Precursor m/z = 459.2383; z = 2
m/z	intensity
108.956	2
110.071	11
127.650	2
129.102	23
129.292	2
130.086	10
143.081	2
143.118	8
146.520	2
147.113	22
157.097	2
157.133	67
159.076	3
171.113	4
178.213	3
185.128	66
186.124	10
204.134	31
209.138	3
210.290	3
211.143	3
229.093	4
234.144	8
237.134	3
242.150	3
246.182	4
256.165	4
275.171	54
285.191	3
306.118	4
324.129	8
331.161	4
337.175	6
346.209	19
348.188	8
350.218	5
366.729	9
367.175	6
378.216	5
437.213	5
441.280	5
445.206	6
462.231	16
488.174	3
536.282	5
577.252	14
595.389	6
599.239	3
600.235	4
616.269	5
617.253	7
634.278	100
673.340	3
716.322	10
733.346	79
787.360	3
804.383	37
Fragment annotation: [(129.102, "y1-H2O"), (130.086, "y1-NH3"), (143.118, "int. AV-CO"), (147.113, "y1"), (157.097, "int. VG"), (157.133, "a2"), (171.113, "int. AV"), (185.128, "b2"), (229.093, "int. NN"), (234.144, "y2"), (331.161, "y3-NH3"), (348.188, "y3"), (367.175, "y7^2+"), (445.206, "y4-NH3"), (462.231, "y4"), (577.252, "y5"), (616.269, "y6-H2O"), (617.253, "y6-NH3"), (634.278, "y6"), (716.322, "y7-NH3"), (733.346, "y7"), (787.360, "y8-NH3"), (804.383, "y8")]
Top candidate: LAVGDNNSK (confidence 0.99)
Formula: C37H64N12O15
Precursor error: +0.7 ppm
Share of listed intensity explained: 68%
Bond coverage: 8 of 8

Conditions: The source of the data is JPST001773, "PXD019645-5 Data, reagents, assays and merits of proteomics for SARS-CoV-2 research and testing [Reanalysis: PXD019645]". Enzyme used for proteolysis: trypsin. Measurements were performed with Orbitrap Fusion Lumos as the instrument.